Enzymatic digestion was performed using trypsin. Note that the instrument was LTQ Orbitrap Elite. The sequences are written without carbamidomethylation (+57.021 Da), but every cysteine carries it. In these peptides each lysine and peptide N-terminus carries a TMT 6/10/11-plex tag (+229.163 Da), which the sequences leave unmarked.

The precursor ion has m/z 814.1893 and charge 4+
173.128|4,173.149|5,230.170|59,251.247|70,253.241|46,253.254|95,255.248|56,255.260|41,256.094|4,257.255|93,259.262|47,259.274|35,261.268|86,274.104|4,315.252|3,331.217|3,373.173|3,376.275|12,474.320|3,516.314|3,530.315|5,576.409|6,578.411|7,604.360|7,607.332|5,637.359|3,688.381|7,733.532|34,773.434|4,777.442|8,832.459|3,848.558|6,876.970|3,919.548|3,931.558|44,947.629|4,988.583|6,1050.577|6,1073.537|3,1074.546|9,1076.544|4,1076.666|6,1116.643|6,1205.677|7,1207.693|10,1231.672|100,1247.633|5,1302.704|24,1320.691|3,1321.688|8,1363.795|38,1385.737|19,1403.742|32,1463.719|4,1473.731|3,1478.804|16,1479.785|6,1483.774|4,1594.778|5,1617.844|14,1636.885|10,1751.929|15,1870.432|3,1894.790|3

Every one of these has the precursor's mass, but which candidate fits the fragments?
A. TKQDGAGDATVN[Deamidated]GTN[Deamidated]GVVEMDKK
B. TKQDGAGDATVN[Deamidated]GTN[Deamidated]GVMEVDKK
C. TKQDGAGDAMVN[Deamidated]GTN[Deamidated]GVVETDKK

Answer: B (TKQDGAGDATVN[Deamidated]GTN[Deamidated]GVMEVDKK). How many b and y ions does each candidate match? 19 for A, 21 for B and 10 for C.

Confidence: 99%
Fragment assignments:
  230.17 tag ion
  256.09 internal N[Deamidated]GT-H2O
  274.10 internal N[Deamidated]GT
  331.22 b1
  373.17 internal TVN[Deamidated]G
  376.28 y1
  474.32 y4^2+
  530.32 b6^2+
  604.36 y6^2+
  607.33 b8-H2O^2+
  733.53 y2
  848.56 y3
  931.56 b4
  947.63 y4
  988.58 b5
  1076.67 y5
  1116.64 b7
  1207.69 y6
  1231.67 b8
  1302.70 b9
  1363.80 y8
  1385.74 b10-H2O
  1403.74 b10
  1478.80 y9
  1617.84 b12
  1636.89 y11
  1751.93 y12